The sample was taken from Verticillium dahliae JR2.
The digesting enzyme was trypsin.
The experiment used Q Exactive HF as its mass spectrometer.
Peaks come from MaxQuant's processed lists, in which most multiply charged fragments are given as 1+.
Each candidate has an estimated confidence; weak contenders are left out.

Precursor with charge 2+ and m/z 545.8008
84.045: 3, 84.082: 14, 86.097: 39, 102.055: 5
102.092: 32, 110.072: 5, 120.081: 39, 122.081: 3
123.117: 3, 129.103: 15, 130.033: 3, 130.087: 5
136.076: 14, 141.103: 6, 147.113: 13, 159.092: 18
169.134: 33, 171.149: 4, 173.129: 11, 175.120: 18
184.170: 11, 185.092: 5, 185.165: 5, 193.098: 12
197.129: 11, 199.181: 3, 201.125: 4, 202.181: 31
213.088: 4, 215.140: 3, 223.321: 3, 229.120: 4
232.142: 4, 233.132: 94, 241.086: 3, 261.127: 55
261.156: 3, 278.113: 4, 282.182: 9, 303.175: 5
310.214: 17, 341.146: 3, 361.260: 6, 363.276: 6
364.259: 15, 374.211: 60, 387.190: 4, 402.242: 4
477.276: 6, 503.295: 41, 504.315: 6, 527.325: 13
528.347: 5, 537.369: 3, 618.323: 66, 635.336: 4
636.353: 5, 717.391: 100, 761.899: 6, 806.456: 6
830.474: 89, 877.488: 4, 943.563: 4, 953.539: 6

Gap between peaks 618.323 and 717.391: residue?
A difference of 99.068 is observed; it matches valine (V), residue mass 99.068.

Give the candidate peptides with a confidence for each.
1) M(ox)LLVDTVAGR 0.99

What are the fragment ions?
86.097: immonium L/I
173.129: int(TV-CO)
175.120: y(1)
197.129: b(2)-CH4SO
201.125: int(TV)
232.142: y(2)
233.132: a(2)
261.127: b(2)
303.175: y(3)
310.214: b(3)-CH4SO
374.211: b(3)
387.190: int(DTVA)
402.242: y(4)
503.295: y(5)
618.323: y(6)
717.391: y(7)
830.474: y(8)
943.563: y(9)

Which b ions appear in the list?
b2 and b3.

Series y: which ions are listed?
y1, y2, y3, y4, y5, y6, y7, y8 and y9.

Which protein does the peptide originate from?
Glutamate synthase [NADH] (VDGE_06784, A0A444S7W0), residues 457 to 466; the same sequence is also encoded elsewhere (other genes: 1).

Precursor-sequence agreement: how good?
+1.7 ppm, based on a calculated m/z of 545.7999.